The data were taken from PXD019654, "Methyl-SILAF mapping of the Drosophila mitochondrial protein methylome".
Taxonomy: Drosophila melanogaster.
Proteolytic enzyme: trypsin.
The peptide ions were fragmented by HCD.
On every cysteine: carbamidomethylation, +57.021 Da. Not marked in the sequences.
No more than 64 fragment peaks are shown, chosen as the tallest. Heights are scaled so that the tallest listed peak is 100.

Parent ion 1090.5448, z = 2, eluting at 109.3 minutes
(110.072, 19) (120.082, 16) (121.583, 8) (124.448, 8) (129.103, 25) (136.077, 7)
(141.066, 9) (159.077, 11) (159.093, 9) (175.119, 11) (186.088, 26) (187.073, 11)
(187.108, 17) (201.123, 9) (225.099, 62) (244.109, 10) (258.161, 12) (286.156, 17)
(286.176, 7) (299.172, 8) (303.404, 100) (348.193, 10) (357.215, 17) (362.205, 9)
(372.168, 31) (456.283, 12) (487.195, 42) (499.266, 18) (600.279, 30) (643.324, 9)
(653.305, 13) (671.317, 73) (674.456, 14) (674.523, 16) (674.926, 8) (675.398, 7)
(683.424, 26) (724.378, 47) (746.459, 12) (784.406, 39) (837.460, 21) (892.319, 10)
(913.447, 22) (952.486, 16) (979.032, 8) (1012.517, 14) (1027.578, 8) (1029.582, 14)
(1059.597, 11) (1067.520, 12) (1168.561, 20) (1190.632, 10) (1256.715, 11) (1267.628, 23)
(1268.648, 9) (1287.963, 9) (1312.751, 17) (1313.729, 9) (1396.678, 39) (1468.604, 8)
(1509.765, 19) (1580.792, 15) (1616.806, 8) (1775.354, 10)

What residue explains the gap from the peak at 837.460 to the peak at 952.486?
A residue mass of 115.027, that of aspartate (D), matches the observed gap of 115.026.

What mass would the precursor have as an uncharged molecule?
The value is 2179.075 Da, the product of (m/z − 1.00728) and 2.

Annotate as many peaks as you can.
362.205 y4, 499.266 y5 +H, 724.378 y7 +PQ, 837.460 y8 +L, 952.486 y9 +D, 1067.520 y10 +D, 1168.561 y11 +T, 1267.628 y12 +V, 1396.678 y13 +E, 1509.765 y14 +I, 1580.792 y15 +A, 225.099 b2 +SH, 372.168 b3 +F, 487.195 b4 +D, 600.279 b5 +L, 671.317 b6 +A, 784.406 b7 +I, 913.447 b8 +E, 1012.517 b9 +V, 129.103 y1-H2O, 187.108 y2-NH3, 653.305 b6-H2O, 643.324 a6, 141.066 internal-GT-H2O, 159.077 internal-GT, 201.123 internal-VT, 110.072 imm(H), 120.082 imm(F)

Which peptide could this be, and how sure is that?
SHFDLAIEVTDDLPQHGTGK 99%